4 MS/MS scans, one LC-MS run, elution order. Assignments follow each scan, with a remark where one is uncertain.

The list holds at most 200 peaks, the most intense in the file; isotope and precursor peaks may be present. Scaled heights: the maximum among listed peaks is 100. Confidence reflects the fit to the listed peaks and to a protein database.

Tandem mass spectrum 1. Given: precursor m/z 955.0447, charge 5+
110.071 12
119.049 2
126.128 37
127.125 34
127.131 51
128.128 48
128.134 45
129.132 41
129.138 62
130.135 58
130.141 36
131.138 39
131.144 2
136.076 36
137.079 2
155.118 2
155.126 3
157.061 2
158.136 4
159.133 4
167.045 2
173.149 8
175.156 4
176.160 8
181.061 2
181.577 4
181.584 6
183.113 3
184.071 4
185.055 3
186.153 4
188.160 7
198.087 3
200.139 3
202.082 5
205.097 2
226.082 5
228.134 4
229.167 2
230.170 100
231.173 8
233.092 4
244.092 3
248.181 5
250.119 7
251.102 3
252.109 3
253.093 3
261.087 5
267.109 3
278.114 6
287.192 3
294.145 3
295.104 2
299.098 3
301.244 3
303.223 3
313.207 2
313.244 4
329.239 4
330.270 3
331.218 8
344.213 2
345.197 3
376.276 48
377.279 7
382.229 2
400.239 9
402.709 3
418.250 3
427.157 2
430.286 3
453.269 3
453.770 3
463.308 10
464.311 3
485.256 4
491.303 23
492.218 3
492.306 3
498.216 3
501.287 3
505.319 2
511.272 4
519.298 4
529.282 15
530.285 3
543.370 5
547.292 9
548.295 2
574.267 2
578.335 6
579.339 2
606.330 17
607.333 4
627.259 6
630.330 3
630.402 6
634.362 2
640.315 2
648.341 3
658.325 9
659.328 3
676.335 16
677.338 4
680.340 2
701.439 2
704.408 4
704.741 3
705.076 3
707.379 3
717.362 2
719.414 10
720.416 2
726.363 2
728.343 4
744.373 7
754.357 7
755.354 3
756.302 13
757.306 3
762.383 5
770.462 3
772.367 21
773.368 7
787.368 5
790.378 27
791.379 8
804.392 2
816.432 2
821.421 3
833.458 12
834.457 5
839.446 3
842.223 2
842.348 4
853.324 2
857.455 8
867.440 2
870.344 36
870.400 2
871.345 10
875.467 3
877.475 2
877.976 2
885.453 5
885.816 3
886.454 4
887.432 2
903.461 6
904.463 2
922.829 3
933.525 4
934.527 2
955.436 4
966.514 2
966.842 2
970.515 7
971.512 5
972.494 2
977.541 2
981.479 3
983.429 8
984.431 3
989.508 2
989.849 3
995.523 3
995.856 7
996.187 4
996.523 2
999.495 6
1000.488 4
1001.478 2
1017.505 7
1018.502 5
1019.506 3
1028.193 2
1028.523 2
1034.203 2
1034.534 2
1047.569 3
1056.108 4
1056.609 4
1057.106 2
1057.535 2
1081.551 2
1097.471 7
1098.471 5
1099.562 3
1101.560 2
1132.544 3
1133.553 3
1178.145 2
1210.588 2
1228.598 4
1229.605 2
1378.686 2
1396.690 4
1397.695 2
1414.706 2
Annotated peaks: y1 = 376.276, y2 = 491.303, y3 = 606.330, y4 = 719.414, y5 = 833.458, y6 = 970.515, y7 = 1099.562, y8 = 1228.598, b1 = 331.218, b2 = 498.216, b3 = 627.259, b4 = 756.302, b5 = 870.344, b6 = 983.429, b7 = 1097.471, y5-NH3 = 816.432, y7-H2O = 1081.551, y8-H2O = 1210.588, y10-H3PO4 = 1396.690, y11-H3PO4++ = 877.475, y12-H3PO4++ = 1056.108, b2-H3PO4 = 400.239, b3-H3PO4 = 529.282, b4-H3PO4 = 658.325, b5-H3PO4 = 772.367, b5-NH3 = 853.324, b6-H3PO4 = 885.453, b7-H3PO4 = 999.495, a1 = 303.223, a5 = 842.348, a6 = 955.436, internal-NS-H2O = 184.071, internal-NI-CO = 200.139, internal-NS = 202.082, internal-EN-H2O = 226.082, internal-NI = 228.134, internal-EN = 244.092, internal-NY-CO = 250.119, internal-HN = 252.109, internal-EH = 267.109, internal-NY = 278.114, imm H = 110.071, imm Y = 136.076, intact tag = 230.170, reporter ion = 126.128, reporter ion = 127.125, reporter ion = 127.131, reporter ion = 128.128, reporter ion = 128.134, reporter ion = 129.132, reporter ion = 129.138, reporter ion = 130.135, reporter ion = 130.141, reporter ion = 131.138, reporter ion = 131.144, imm Y iso1 = 137.079, intact tag iso1 = 231.173, y1 iso1 = 377.279, y2 iso1 = 492.306, b3-H3PO4 iso1 = 530.285, y3 iso1 = 607.333, b4-H3PO4 iso1 = 659.328, y4 iso1 = 720.416, b4 iso1 = 757.306, b5-H3PO4 iso1 = 773.368, y5 iso1 = 834.457, b5 iso1 = 871.345, y11-H3PO4++ iso1 = 877.976, b6-H3PO4 iso1 = 886.454, y6 iso1 = 971.512, b6 iso1 = 984.431, y12-H3PO4++ iso1 = 1056.609, y12-H3PO4++ iso2 = 1057.106, b7 iso1 = 1098.471, y8 iso1 = 1229.605, y10-H3PO4 iso1 = 1397.695
Best match: [TMT6plex]-TS[Phospho]EENINYNSNNSNENSVQDK[TMT6plex]K[TMT6plex]S[Phospho]VEEHNIDDK[TMT6plex]
Est. probability: 70%
Competing matches: [TMT6plex]-TS[Phospho]EENINYNS[Phospho]NNSNENSVQDK[TMT6plex]K[TMT6plex]SVEEHNIDDK[TMT6plex] (5%); [TMT6plex]-TS[Phospho]EENINYNSNNS[Phospho]NENSVQDK[TMT6plex]K[TMT6plex]SVEEHNIDDK[TMT6plex] (5%); [TMT6plex]-TS[Phospho]EENINYNSNNSNENS[Phospho]VQDK[TMT6plex]K[TMT6plex]SVEEHNIDDK[TMT6plex] (5%)
The site of the modification is ambiguous.
From protein: RNA-binding protein musashi, putative (PF3D7_0916700, Q8I2Y5)

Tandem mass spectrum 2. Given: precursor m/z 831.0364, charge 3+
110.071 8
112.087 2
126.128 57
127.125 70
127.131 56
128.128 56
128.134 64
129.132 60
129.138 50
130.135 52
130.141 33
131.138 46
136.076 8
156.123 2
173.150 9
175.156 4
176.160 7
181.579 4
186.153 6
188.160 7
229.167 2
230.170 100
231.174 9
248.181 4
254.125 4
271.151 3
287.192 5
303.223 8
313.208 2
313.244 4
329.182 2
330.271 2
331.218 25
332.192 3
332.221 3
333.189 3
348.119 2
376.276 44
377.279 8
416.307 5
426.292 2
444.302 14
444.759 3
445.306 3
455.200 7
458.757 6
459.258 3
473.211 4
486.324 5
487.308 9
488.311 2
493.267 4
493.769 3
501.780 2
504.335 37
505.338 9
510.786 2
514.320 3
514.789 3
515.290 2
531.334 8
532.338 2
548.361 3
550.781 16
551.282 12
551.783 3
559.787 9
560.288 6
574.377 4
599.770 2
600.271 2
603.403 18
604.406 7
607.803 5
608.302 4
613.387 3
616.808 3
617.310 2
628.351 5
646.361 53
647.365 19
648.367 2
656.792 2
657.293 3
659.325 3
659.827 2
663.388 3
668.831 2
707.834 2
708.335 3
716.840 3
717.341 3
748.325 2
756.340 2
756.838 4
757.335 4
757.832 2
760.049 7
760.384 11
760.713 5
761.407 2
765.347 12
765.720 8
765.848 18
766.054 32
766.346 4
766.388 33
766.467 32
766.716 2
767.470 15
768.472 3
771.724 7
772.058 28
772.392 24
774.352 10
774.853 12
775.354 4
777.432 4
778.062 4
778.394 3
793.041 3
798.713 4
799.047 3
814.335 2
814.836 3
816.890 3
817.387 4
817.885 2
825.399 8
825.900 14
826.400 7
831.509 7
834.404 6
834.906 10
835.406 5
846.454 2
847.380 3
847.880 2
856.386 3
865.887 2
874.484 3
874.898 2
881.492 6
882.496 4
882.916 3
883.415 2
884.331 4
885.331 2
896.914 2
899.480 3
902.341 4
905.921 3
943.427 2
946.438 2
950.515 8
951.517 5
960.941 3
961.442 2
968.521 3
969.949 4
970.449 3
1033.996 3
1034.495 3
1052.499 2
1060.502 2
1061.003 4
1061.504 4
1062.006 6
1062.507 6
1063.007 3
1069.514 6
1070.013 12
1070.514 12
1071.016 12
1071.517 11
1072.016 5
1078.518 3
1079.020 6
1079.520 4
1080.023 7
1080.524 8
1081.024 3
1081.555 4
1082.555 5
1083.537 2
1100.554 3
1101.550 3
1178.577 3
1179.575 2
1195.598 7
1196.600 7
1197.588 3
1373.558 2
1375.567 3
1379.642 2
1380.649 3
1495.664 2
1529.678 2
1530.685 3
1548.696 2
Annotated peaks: y1 = 376.276, y2 = 504.335, y3 = 603.403, y4 = 766.467, y5 = 881.492, b1 = 331.218, b2 = 444.302, b3 = 531.334, b4 = 646.361, b6++ = 458.757, b8++ = 599.770, b9++ = 656.792, y2-H2O = 486.324, y2-NH3 = 487.308, y6-H3PO4 = 950.515, y7-H3PO4 = 1081.555, y8-H3PO4 = 1195.598, b2-H2O = 426.292, b4-H2O = 628.351, b6-NH3 = 899.480, b7-H3PO4++ = 493.267, b8-H3PO4 = 1100.554, b8-H3PO4++ = 550.781, b9-H3PO4++ = 607.803, b12-H3PO4++ = 814.335, a1 = 303.223, a2 = 416.307, internal-SDNR = 473.211, imm R-NH3 = 112.087, imm Y = 136.076, intact tag = 230.170, reporter ion = 126.128, reporter ion = 127.125, reporter ion = 127.131, reporter ion = 128.128, reporter ion = 128.134, reporter ion = 129.132, reporter ion = 129.138, reporter ion = 130.135, reporter ion = 130.141, reporter ion = 131.138, intact tag iso1 = 231.174, b1 iso1 = 332.221, y1 iso1 = 377.279, b2 iso1 = 445.306, b6++ iso1 = 459.258, y2-NH3 iso1 = 488.311, b7-H3PO4++ iso1 = 493.769, y2 iso1 = 505.338, b3 iso1 = 532.338, b8-H3PO4++ iso1 = 551.282, b8-H3PO4++ iso2 = 551.783, b8++ iso1 = 600.271, y3 iso1 = 604.406, b9-H3PO4++ iso1 = 608.302, b4 iso1 = 647.365, b4 iso2 = 648.367, b9++ iso1 = 657.293, y4 iso1 = 767.470, y4 iso2 = 768.472, b12-H3PO4++ iso1 = 814.836, y5 iso1 = 882.496, y6-H3PO4 iso1 = 951.517, y7-H3PO4 iso1 = 1082.555, b8-H3PO4 iso1 = 1101.550, y8-H3PO4 iso1 = 1196.600
Best match: [TMT6plex]-TISDNRS[Phospho]DNMS[Phospho]DYVQK[TMT6plex]
Est. probability: 99%
Competing matches: none close
Calculated mass: 2490.0905 Da | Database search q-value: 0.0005 | From protein: Uncharacterized protein (PF3D7_1238500, Q8I538)

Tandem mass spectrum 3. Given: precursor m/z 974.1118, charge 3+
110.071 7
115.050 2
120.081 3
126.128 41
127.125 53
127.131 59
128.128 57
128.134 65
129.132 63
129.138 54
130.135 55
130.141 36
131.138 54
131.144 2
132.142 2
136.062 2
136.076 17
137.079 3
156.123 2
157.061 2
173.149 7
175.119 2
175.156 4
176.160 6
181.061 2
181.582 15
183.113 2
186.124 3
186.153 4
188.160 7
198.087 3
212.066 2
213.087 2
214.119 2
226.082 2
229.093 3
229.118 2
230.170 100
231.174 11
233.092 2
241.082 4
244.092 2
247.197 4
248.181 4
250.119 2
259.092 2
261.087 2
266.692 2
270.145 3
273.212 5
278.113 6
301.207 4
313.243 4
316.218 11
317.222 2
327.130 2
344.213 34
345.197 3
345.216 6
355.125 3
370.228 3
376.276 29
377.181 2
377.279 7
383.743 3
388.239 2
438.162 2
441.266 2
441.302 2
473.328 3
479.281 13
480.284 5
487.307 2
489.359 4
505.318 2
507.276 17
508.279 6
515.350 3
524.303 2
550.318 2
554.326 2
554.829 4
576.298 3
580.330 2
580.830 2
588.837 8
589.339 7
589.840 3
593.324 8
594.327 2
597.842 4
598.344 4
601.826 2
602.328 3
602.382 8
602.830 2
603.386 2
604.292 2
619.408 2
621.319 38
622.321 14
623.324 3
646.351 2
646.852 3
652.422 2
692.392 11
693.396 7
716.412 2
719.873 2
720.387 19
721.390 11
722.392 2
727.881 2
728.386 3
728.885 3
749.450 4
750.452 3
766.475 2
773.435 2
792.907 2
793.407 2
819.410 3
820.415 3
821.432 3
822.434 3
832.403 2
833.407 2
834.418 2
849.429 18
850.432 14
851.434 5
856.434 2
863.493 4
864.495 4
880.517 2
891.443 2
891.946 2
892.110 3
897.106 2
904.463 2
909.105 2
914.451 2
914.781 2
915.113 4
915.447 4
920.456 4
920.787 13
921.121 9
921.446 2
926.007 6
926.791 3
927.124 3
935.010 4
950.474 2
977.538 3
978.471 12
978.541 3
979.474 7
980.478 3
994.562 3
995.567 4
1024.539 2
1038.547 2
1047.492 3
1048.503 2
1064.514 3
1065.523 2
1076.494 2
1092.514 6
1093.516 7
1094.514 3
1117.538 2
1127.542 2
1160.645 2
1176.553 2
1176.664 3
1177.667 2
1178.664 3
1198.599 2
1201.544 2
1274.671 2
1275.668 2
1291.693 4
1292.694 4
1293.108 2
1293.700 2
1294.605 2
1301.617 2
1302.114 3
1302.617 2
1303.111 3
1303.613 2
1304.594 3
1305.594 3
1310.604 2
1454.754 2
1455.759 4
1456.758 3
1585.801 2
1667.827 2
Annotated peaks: y1 = 376.276, y2++ = 266.692, y3 = 619.408, y4 = 766.475, y4++ = 383.743, y5 = 880.517, y6 = 994.562, y7++ = 554.326, b1 = 344.213, b2 = 507.276, b3 = 621.319, b4 = 720.387, b5 = 849.429, b6 = 978.471, b7 = 1092.514, y2-NH3 = 515.350, y3-NH3 = 602.382, y4-NH3 = 749.450, y5-NH3 = 863.493, y6-NH3 = 977.538, y8-H3PO4 = 1176.664, y8-H3PO4++ = 588.837, y9-H3PO4 = 1291.693, y9-H3PO4++ = 646.351, y10-H3PO4 = 1454.754, y10-H3PO4++ = 727.881, b3-NH3 = 604.292, b5-NH3 = 832.403, b9-CH4SO = 1304.594, a1 = 316.218, a2 = 479.281, a3 = 593.324, a4 = 692.392, a5 = 821.432, a6 = 950.474, a7 = 1064.514, internal-NV-CO = 186.124, internal-NV = 214.119, internal-EN-H2O = 226.082, internal-NN = 229.093, internal-VE = 229.118, internal-EE-H2O = 241.082, internal-EN = 244.092, internal-YN-CO = 250.119, internal-EE = 259.092, internal-YN = 278.113, internal-YNV = 377.181, imm F = 120.081, imm Y = 136.076, intact tag = 230.170, reporter ion = 126.128, reporter ion = 127.125, reporter ion = 127.131, reporter ion = 128.128, reporter ion = 128.134, reporter ion = 129.132, reporter ion = 129.138, reporter ion = 130.135, reporter ion = 130.141, reporter ion = 131.138, reporter ion = 131.144, reporter ion iso1 = 132.142, imm Y iso1 = 137.079, intact tag iso1 = 231.174, a1 iso1 = 317.222, b1 iso1 = 345.216, y1 iso1 = 377.279, a2 iso1 = 480.284, b2 iso1 = 508.279, y8-H3PO4++ iso1 = 589.339, y8-H3PO4++ iso2 = 589.840, a3 iso1 = 594.327, y3-NH3 iso1 = 603.386, b3 iso1 = 622.321, b3 iso2 = 623.324, a4 iso1 = 693.396, b4 iso1 = 721.390, b4 iso2 = 722.392, y10-H3PO4++ iso1 = 728.386, y10-H3PO4++ iso2 = 728.885, y4-NH3 iso1 = 750.452, a5 iso1 = 822.434, b5-NH3 iso1 = 833.407, b5 iso1 = 850.432, b5 iso2 = 851.434, y5-NH3 iso1 = 864.495, y6-NH3 iso1 = 978.541, b6 iso1 = 979.474, b6 iso2 = 980.478, a7 iso1 = 1065.523, b7 iso1 = 1093.516, b7 iso2 = 1094.514, y8-H3PO4 iso1 = 1177.667, y8-H3PO4 iso2 = 1178.664, y9-H3PO4 iso1 = 1292.694, y9-H3PO4 iso2 = 1293.700, b9-CH4SO iso1 = 1305.594
Best match: [TMT6plex]-NYNVEENM[Oxidation]EYDS[Phospho]LNNFSRK[TMT6plex]
Est. probability: 99%
Competing matches: none close
Calculated mass: 2919.3152 Da | From protein: Syntaxin, Qa-SNARE family (PF3D7_1104100, Q8IIW1)

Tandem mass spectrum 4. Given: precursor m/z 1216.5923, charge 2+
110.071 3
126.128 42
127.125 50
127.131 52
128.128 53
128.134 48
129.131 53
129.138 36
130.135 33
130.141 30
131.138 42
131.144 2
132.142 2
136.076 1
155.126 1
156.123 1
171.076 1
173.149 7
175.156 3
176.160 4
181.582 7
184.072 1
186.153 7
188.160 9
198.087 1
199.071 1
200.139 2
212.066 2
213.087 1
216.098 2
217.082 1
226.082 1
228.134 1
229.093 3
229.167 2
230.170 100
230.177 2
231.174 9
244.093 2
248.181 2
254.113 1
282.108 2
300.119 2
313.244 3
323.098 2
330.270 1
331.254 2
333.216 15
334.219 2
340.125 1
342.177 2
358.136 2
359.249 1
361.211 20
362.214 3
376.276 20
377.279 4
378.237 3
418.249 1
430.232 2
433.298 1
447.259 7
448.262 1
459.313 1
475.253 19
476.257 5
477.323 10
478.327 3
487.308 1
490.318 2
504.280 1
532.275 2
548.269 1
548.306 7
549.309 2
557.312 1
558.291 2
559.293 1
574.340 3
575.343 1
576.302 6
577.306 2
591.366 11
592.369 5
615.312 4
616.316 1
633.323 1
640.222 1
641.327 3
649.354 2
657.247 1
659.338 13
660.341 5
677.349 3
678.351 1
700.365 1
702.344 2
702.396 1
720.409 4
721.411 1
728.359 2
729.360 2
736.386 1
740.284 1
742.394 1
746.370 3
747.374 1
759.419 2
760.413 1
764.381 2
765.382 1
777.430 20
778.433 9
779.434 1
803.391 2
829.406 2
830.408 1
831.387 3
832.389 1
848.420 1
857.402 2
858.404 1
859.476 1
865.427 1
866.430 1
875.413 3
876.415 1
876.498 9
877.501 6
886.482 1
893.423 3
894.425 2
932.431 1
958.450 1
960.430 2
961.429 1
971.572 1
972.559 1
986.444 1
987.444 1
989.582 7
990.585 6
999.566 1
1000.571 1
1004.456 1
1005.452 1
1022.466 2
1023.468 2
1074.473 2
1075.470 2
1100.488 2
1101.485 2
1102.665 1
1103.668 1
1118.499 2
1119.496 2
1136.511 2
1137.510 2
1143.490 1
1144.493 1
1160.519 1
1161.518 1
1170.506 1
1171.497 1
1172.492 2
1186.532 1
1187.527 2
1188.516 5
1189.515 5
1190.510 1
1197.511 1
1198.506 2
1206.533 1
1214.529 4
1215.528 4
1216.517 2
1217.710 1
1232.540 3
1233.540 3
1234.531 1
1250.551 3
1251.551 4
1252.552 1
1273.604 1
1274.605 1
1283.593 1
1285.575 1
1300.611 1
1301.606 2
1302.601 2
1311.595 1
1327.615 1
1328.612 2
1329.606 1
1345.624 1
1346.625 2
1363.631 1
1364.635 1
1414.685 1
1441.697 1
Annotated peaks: y1 = 376.276, y2 = 477.323, y3 = 591.366, y4 = 720.409, y5 = 777.430, y6 = 876.498, y7 = 989.582, y8 = 1102.665, b1 = 361.211, b2 = 475.253, b3 = 576.302, b4 = 677.349, y1-NH3 = 359.249, y2-H2O = 459.313, y3-NH3 = 574.340, y4-H2O = 702.396, y5-H2O = 759.419, y6-NH3 = 859.476, y7-H2O = 971.572, y7-NH3 = 972.559, b3-H2O = 558.291, b4-H2O = 659.338, b5-H3PO4 = 746.370, b6-H3PO4 = 875.413, b7-H3PO4 = 1004.456, b8-H3PO4 = 1118.499, b9-H3PO4 = 1232.540, b10-H3PO4 = 1345.624, a1 = 333.216, a2 = 447.259, a3 = 548.306, a4 = 649.354, internal-NT-H2O = 198.087, internal-NI-CO = 200.139, internal-NT = 216.098, internal-EN-H2O = 226.082, internal-NI = 228.134, internal-NN = 229.093, internal-EN = 244.093, internal-ENN-H2O = 340.125, internal-NNI = 342.177, internal-ENN = 358.136, intact tag = 230.170, reporter ion = 126.128, reporter ion = 127.125, reporter ion = 127.131, reporter ion = 128.128, reporter ion = 128.134, reporter ion = 129.131, reporter ion = 129.138, reporter ion = 130.135, reporter ion = 130.141, reporter ion = 131.138, reporter ion = 131.144, reporter ion iso1 = 132.142, intact tag iso1 = 231.174, a1 iso1 = 334.219, b1 iso1 = 362.214, y1 iso1 = 377.279, a2 iso1 = 448.262, b2 iso1 = 476.257, y2 iso1 = 478.327, a3 iso1 = 549.309, b3-H2O iso1 = 559.293, y3-NH3 iso1 = 575.343, b3 iso1 = 577.306, y3 iso1 = 592.369, b4-H2O iso1 = 660.341, b4 iso1 = 678.351, y4 iso1 = 721.411, b5-H3PO4 iso1 = 747.374, y5 iso1 = 778.433, y5 iso2 = 779.434, b6-H3PO4 iso1 = 876.415, y6 iso1 = 877.501, y7 iso1 = 990.585, b7-H3PO4 iso1 = 1005.452, y8 iso1 = 1103.668, b8-H3PO4 iso1 = 1119.496, b9-H3PO4 iso1 = 1233.540
Best match: [TMT6plex]-MNTTS[Phospho]EENNILVGENTK[TMT6plex]
Est. probability: 95%
Competing matches: [TMT6plex]-MNTT[Phospho]SEENNILVGENTK[TMT6plex] (5%)
The site of the modification is ambiguous.
Calculated mass: 2431.1708 Da | From protein: Uncharacterized protein (PF3D7_1025900, A0A143ZYA5)

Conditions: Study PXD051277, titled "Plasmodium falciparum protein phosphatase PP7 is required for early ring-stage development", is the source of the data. Source organism: Plasmodium falciparum 3D7. The sample: strain: 3D7 DiCre PP7-HA:loxP; material: schizonts (saponin-lysed parasite pellet); medium: RPMI 1640 with Albumax II in human erythrocytes; extract: SMOAC phosphopeptide enrichment, basic reversed-phase fractionation; tmt channels: vehicle (DMSO) vs rapamycin-induced PP7 disruption, 5 each; fraction: fraction 4. Protein digestion was performed with trypsin. Fragmentation was carried out by HCD, with Orbitrap Eclipse as the instrument.